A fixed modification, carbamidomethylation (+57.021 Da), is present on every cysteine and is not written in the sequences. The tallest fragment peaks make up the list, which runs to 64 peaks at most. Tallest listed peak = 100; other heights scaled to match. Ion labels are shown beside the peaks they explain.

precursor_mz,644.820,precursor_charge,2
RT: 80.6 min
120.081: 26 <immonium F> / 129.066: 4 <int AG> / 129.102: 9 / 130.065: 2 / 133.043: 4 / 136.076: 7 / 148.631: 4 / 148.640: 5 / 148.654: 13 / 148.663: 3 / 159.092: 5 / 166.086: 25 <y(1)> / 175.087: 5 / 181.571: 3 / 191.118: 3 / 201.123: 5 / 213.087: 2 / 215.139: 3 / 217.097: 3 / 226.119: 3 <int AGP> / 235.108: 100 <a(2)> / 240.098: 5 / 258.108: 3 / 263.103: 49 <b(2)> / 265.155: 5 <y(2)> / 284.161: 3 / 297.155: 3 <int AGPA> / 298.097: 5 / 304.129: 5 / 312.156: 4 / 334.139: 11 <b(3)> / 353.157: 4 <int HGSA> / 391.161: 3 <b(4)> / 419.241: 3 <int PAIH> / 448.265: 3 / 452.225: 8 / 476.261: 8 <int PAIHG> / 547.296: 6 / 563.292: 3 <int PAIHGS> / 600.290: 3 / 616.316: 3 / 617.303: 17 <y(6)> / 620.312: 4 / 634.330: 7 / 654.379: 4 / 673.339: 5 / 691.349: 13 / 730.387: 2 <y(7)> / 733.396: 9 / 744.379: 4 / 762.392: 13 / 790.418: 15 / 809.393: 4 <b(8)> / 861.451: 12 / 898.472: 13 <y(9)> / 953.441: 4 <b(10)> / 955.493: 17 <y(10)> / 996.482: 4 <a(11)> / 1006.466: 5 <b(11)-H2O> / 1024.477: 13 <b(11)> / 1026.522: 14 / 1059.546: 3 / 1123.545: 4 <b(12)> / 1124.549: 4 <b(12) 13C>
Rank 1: DFAGPAIHGSAVF
Conf.: secure, 99%
Modified residues: none
Calculated mass: 1287.6248 Da
Share of listed intensity explained: 59%
From protein: Non-selective voltage-gated ion channel VDAC2 (VDAC2, P45880)
Residues: 143-155
Organism: Homo sapiens

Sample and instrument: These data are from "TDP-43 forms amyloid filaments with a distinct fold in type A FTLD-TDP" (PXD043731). The analysed material came from Homo sapiens. The enzyme used for digestion was chymotrypsin. The instrument in this experiment was Orbitrap Eclipse; ions were fragmented by HCD.